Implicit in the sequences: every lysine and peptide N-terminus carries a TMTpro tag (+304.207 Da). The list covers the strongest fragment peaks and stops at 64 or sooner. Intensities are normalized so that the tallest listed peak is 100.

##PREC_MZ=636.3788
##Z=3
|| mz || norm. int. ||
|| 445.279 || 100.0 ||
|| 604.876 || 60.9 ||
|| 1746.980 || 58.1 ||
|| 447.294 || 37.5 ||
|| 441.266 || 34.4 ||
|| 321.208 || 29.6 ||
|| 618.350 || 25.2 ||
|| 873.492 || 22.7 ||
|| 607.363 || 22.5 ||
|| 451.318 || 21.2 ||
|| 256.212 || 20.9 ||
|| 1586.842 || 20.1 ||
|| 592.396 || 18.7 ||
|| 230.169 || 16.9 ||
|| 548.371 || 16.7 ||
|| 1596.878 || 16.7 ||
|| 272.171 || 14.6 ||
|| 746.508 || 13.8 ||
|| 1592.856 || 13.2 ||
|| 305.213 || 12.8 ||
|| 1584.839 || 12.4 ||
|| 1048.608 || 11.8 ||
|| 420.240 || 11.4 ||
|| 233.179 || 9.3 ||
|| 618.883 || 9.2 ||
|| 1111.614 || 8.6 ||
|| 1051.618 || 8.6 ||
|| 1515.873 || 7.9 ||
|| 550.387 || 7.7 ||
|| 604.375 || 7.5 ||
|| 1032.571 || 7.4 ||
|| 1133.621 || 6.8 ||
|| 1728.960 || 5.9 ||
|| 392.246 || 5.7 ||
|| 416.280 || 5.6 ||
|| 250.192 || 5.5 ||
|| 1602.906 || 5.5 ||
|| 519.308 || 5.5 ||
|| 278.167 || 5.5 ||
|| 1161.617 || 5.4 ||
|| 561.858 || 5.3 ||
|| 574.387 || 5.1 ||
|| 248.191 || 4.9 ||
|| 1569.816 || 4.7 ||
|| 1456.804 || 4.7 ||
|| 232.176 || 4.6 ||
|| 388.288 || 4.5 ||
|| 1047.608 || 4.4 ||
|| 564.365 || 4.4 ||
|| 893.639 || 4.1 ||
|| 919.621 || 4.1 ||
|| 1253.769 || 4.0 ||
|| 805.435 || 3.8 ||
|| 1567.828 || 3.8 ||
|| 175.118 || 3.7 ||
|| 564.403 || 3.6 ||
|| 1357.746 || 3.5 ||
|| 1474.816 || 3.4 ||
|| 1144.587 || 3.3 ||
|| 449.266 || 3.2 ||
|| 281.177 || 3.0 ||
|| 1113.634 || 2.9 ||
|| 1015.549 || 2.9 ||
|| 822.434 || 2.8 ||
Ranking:
1) SGPSTAAREPVVK (confidence 0.90)
Molecular formula: C71[13C]14H145N19[15N]4O25
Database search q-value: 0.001
From protein: Claudin-19 (Cldn19, Q9ET38)
Stretches of unproven order: P3-A6, A7-R8, P10-V11
Annotated peaks:
451.32 → y1 +K
550.39 → y2 +V
746.51 → y4 +PV
1515.87 → y12
392.25 → b1 +S
449.27 → b2 +G
805.44 → b6
1032.57 → b8 +AR
1161.62 → b9 +E
1357.75 → b11 +PV
1456.80 → b12 +V
1015.55 → b8-17
1144.59 → b9-17
1133.62 → a9
305.21 → intact tag

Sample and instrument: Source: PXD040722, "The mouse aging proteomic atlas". Sample organism: Mus musculus. The sample: strain: C57BL/6J; genotype: wild type; mixed in run: ages 6, 15, 24 and 30 months. Proteins were cut into peptides with trypsin. Instrument of acquisition: Orbitrap Fusion Lumos.